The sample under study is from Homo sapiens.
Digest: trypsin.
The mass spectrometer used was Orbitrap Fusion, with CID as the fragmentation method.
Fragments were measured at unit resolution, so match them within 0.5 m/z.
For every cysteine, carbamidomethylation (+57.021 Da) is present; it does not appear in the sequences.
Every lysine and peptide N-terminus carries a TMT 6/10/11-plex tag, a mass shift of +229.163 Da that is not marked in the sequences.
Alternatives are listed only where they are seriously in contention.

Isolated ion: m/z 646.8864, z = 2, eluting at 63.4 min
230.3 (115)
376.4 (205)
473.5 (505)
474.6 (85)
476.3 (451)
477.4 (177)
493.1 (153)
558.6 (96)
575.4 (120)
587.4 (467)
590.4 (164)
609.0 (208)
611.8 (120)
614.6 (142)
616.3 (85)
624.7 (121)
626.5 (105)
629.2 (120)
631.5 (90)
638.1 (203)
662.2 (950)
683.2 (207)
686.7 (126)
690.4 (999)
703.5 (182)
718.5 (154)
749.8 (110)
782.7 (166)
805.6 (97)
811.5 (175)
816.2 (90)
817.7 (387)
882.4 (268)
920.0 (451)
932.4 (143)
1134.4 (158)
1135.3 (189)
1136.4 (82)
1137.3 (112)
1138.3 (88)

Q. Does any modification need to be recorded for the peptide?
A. Nope.

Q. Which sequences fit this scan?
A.
1. MDVQLTK: 0.99

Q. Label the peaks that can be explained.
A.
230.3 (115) [?]
376.4 (205) [y1+]
473.5 (505) [?]
474.6 (85) [?]
476.3 (451) [b2+]
477.4 (177) [?]
493.1 (153) [?]
558.6 (96) [?]
575.4 (120) [b3+]
587.4 (467) [?]
590.4 (164) [y3+]
609.0 (208) [?]
611.8 (120) [?]
614.6 (142) [?]
616.3 (85) [?]
624.7 (121) [?]
626.5 (105) [?]
629.2 (120) [?]
631.5 (90) [?]
638.1 (203) [precursor-H2O++]
662.2 (950) [?]
683.2 (207) [?]
686.7 (126) [?]
690.4 (999) [?]
703.5 (182) [b4+]
718.5 (154) [y4+]
749.8 (110) [?]
782.7 (166) [?]
805.6 (97) [?]
811.5 (175) [?]
816.2 (90) [?]
817.7 (387) [y5+]
882.4 (268) [?]
920.0 (451) [?]
932.4 (143) [y6+]
1134.4 (158) [?]
1135.3 (189) [?]
1136.4 (82) [?]
1137.3 (112) [?]
1138.3 (88) [?]

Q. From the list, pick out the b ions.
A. b2, b3 and b4.